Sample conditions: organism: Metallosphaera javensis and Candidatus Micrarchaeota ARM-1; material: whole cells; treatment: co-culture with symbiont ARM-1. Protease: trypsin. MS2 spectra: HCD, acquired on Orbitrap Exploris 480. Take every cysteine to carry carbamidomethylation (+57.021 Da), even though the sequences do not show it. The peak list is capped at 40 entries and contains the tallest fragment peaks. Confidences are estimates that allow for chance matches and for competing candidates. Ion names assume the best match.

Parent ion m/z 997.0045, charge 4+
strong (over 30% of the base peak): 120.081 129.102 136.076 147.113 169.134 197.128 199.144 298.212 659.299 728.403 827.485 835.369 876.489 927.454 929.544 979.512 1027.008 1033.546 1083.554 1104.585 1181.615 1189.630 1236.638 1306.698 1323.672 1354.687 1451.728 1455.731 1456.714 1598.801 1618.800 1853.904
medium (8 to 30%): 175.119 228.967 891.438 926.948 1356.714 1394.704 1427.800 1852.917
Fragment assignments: nothing assigned
Top hit: no reliable match